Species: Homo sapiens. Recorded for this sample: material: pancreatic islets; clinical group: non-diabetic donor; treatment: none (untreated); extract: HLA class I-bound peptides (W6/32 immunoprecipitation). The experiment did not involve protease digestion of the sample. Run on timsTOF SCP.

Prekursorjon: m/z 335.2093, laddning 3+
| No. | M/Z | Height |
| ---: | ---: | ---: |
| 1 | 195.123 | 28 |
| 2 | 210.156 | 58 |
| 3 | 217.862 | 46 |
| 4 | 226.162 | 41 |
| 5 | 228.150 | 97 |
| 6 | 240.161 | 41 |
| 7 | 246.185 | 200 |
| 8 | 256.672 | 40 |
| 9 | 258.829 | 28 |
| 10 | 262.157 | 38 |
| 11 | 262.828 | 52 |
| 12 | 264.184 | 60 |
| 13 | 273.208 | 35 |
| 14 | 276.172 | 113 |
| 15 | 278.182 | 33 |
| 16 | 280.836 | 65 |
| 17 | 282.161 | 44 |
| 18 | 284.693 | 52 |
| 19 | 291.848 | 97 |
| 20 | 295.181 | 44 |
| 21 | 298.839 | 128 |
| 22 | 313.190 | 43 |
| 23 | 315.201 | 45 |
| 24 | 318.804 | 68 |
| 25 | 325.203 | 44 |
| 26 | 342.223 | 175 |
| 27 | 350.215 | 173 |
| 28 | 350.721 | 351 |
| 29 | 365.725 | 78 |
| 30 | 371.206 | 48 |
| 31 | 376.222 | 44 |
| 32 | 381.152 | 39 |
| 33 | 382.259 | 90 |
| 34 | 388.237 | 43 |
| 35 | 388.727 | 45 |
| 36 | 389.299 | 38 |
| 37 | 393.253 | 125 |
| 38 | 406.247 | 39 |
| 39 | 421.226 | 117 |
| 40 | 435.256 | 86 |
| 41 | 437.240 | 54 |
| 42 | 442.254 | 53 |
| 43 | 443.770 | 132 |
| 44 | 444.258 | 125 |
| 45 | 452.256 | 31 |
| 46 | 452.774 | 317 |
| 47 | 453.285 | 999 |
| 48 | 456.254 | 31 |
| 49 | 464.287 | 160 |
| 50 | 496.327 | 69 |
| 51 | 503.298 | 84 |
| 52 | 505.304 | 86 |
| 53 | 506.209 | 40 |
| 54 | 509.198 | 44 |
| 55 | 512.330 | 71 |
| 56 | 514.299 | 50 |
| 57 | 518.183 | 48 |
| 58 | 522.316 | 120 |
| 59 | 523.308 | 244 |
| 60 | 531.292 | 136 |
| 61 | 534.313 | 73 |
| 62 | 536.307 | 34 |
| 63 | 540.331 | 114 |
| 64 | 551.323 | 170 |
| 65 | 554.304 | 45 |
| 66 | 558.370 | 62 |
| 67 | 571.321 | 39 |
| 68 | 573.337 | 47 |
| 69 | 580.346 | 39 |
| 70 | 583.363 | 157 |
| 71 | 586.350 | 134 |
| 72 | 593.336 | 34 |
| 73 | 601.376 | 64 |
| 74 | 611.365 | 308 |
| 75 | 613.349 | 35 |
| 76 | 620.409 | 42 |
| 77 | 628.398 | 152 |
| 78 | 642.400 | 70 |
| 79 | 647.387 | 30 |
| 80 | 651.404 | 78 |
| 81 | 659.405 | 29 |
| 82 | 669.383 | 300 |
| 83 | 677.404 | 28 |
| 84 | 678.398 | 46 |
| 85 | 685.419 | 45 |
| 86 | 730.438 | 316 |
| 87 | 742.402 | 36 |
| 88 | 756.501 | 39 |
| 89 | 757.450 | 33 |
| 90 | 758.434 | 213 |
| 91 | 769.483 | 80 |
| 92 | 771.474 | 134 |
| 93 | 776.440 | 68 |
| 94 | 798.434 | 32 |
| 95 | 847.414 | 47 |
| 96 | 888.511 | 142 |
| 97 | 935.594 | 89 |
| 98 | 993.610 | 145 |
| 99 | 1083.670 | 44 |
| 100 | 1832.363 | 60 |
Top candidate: ARPKSAFKV
Assignment confidence: 99%
PTMs: none | Share of listed intensity explained: 45% | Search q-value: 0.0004 | From protein: Melanoma-associated antigen D1 (MAGED1, Q9Y5V3) | Residues: 72-80 | Observed mass: 1002.606 Da | Order not shown by the fragments: A1-R2
Explained peaks: b(4)+ (453.285) | a(7)+ (730.438) | b(6)+ (611.365) | b(5)-NH3+ (523.308) | b(7)+ (758.434) | y(2)+ (246.185) | y(5)+ (551.323) | y(4)+ (464.287) | a(6)+ (583.363) | int(PKSAF) (531.292) | b(8)++ (443.770) | y(3)+ (393.253) | b(5)-H2O+ (522.316) | b(5)+ (540.331) | y(5)++ (276.172) | b(2)+ (228.150) | int(RPK) (382.259) | b(8)-NH3++ (435.256) | y(5)-NH3+ (534.313) | a(5)+ (512.330) | y(7)+ (776.440) | b(7)-NH3++ (371.206) | y(7)++ (388.727) | b(3)+ (325.203) | y(3)-NH3+ (376.222) | int(PKS-H2O) (295.181) | int(PKS) (313.190) | b(5)-NH3++ (262.157) | b(6)-H2O+ (593.336)